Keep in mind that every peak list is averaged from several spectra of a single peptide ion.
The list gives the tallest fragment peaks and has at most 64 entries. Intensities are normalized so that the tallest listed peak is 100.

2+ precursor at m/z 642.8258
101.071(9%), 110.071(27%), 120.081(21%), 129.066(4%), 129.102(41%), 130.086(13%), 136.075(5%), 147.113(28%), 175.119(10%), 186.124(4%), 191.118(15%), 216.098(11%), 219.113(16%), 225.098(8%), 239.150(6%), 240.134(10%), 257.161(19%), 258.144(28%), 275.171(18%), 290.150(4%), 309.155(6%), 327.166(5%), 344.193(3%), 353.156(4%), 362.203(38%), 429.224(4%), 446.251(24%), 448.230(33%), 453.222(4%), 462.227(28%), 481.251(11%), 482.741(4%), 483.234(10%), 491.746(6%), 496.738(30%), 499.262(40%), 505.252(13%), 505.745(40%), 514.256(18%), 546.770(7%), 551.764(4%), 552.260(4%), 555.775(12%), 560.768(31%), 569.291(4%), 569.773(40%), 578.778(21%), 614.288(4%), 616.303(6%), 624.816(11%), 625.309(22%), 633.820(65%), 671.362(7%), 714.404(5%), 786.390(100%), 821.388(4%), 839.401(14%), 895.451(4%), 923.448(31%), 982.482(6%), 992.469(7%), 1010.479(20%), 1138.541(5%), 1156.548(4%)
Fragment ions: b7 = 786.390 | p-H2O++ = 633.820 | y1-H2O = 129.102 | y4 = 499.262 | b10++ = 569.773 | b9++ = 505.745 | y3 = 362.203 | b8 = 923.448 | b10-H2O++ = 560.768 | b9-H2O++ = 496.738 | y1 = 147.113 | y2-NH3 = 258.144 | b8++ = 462.227 | imm(H) = 110.071 | b4 = 446.251 | imm(F) = 120.081 | b9 = 1010.479 | y2-H2O = 257.161 | y2 = 275.171 | b2 = 219.113 | a2 = 191.118 | y7 = 839.401 | y1-NH3 = 130.086 | int. SQ = 216.098 | y4-H2O = 481.251 | imm(Q) = 101.071 | int. HS = 225.098 | b6 = 671.362 | b9-H2O = 992.469 | a9 = 982.482 | b10 = 1138.541 | y10++ = 569.291 | b4-NH3 = 429.224 | y7-H2O = 821.388 | b3 = 290.150 | y5 = 614.288 | a8 = 895.451 | b8-H2O++ = 453.222 | int. HSQ = 353.156 | y3-H2O = 344.193
Best match: FAARPQDHSQK
Match confidence: 0.99
Mods: none
Calculated monoisotopic mass: 1283.6371 Da
Bond coverage: 9 of 10
From protein: Large ribosomal subunit protein uL4 (rplD, P60723)
Order not shown by the fragments: P5-Q6

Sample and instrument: Origin (species): Escherichia coli. Fragmentation type: HCD.